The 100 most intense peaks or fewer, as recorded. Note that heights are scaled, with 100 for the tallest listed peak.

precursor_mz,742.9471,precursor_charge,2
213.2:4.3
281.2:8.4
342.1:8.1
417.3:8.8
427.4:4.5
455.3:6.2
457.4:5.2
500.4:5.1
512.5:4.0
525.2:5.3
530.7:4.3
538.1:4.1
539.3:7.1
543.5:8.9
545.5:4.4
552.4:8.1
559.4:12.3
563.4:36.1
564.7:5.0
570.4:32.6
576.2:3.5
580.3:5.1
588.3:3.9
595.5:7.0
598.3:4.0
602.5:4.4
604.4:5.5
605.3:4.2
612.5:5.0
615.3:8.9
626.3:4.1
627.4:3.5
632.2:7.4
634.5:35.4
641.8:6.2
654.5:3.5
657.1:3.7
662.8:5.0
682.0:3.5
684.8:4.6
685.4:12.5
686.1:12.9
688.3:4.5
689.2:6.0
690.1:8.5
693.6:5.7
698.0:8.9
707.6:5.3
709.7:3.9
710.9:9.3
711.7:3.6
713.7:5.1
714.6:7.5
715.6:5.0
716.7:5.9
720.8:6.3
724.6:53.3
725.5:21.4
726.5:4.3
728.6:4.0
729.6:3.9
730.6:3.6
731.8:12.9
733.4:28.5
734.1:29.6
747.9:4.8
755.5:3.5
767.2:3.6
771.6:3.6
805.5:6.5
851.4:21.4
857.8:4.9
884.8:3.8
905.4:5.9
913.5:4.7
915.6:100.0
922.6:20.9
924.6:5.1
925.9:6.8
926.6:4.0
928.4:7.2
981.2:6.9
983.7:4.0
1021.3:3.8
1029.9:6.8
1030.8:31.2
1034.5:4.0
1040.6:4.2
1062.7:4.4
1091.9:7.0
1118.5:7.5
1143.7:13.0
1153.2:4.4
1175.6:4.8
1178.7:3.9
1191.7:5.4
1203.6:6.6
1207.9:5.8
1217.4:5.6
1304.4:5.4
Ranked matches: {"VLELDPALAPVVSR(+6.02)": "firm"}
PTMs: a heavy SILAC label on R14 | Theoretical neutral mass: 1483.8706 Da | Precursor mass error: +6.1 ppm | Explained intensity: 38% | Backbone bonds with an ion: 6 of 13 | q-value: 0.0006 | Source protein: AH receptor-interacting protein (Aip, O08915) | Position in protein: 291-304 | Precursor neutral mass: 1483.880 Da | Order taken from the database: V1-L2, P6-L8, P10-R14
Labelled peaks:
915.6  y9
563.4  y5
634.5  y6
570.4  b5
1030.8  y10
734.1  prec-H2O²⁺
851.4  b8
922.6  b9
1143.7  y11
552.4  b5-H2O
342.1  b3
455.3  b4
427.4  a4
213.2  b2

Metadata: The sample comes from Mus musculus. enzyme=trypsin. The instrument used was LTQ Orbitrap. The fragment scans are low resolution (about ±0.5 m/z).